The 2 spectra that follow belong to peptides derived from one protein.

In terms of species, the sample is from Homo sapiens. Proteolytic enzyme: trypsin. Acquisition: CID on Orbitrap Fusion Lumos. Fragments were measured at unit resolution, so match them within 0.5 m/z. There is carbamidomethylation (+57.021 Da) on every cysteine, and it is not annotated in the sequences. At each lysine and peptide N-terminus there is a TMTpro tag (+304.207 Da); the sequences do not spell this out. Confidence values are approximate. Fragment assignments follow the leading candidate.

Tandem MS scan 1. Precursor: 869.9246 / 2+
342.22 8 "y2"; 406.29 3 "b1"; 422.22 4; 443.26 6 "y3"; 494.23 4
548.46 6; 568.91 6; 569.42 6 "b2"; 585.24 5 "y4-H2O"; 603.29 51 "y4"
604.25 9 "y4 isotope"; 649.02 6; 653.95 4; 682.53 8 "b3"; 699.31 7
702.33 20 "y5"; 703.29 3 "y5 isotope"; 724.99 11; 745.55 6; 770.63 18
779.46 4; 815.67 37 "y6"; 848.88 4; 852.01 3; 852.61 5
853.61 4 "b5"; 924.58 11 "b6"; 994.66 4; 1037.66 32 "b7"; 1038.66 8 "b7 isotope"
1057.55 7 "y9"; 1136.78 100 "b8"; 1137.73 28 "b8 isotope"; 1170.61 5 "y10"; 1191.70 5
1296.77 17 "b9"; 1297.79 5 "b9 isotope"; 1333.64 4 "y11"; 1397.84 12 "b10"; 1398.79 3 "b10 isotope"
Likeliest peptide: TYLGNALVCTCY - 0.99

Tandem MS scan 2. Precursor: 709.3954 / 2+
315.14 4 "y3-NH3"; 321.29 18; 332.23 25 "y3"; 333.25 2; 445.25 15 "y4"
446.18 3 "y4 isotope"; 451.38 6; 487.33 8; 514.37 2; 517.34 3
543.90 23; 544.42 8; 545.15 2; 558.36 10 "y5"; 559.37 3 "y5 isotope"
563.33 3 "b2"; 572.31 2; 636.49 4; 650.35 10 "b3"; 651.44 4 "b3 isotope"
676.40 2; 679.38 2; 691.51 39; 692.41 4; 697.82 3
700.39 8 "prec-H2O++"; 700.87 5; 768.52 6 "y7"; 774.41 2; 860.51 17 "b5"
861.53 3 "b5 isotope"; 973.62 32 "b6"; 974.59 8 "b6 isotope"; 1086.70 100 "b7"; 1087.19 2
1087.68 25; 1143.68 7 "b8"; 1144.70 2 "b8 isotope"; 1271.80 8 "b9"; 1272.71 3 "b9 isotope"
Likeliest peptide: EESPLLIGQQ - 0.99

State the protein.
Fibronectin (FN1, P02751).